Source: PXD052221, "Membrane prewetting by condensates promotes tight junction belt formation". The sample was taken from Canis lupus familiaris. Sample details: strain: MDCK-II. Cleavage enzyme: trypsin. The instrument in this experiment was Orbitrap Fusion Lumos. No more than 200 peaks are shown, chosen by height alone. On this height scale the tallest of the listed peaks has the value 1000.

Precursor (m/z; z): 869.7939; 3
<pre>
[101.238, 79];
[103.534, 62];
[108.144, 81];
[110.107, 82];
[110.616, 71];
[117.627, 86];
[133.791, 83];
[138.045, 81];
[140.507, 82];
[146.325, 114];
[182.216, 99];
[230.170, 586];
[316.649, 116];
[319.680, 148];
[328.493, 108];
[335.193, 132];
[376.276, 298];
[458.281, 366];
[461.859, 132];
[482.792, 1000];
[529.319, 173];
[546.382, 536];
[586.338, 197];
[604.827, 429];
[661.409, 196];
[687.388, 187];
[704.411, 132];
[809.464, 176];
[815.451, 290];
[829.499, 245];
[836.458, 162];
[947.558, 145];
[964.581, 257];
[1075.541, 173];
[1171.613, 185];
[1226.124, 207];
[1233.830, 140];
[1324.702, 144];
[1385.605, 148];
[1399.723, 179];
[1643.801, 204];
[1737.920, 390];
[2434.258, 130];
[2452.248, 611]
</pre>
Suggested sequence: [TMT6plex]-K[Succinyl]AGTQIENIDEDFRDGLK[TMT6plex]
Conf.: 0.90
Modified residues: a TMT 6/10/11-plex tag on the N-terminus, succinylation on K1 and a TMT 6/10/11-plex tag on K18; Calculated monoisotopic mass: 2606.3594 Da; Precursor error: +0.2 ppm; Cleavages seen: 11 of 17; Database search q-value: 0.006; Protein match: Actinin alpha 4 (ACTN4, A0A8C0N6D7); Residues: 66-83; Taxon: Canis lupus; Measured neutral mass: 2606.360 Da; Order not fixed by the main ion series: I6-N8, I9-D10, E11-D12, F13-R14, G16-L17
Identified fragments: 230.170 intact tag, 335.193 b4-H2O++, 376.276 y1, 458.281 b1, 482.792 y6++, 529.319 b2, 546.382 y3, 586.338 b3, 604.827 y8++, 661.409 y4, 687.388 b4, 815.451 b5, 947.558 y6-NH3, 964.581 y6, 1075.541 y17++, 1171.613 b8, 1399.723 b10, 1643.801 b12